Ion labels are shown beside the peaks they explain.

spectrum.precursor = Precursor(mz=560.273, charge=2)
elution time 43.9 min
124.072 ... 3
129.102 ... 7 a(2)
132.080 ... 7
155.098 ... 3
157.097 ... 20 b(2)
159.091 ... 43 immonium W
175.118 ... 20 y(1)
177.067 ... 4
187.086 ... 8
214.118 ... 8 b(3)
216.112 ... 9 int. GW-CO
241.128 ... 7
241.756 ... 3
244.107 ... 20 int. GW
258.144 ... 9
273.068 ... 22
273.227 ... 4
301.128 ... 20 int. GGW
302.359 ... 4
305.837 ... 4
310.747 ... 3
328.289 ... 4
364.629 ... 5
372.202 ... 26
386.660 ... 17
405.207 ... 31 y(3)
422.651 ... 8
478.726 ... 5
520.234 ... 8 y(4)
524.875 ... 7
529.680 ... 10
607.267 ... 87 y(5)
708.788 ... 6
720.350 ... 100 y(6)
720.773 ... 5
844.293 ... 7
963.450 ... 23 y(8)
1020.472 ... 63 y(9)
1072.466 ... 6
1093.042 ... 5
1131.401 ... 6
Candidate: VGGWLSDTER (very strong, 99%)
Formula: C48H74N14O17; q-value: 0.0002; Taxon: Candidatus Thiodictyon; Measured neutral mass: 1118.531 Da; Order not fixed by the main ion series: T8-E9

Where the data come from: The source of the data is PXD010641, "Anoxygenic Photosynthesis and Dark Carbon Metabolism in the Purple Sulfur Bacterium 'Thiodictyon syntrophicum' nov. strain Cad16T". Biological source: Candidatus Thiodictyon syntrophicum str. Cad16. Sample details: strain: Cad16T; genome: GCA_002813775.1; material: cells from in situ dialysis bag culture; medium: autotrophic Pfennig's medium II; setting: Lake Cadagno chemocline, in situ. Digestion enzyme: trypsin. MS/MS on Q Exactive, fragmentation by HCD.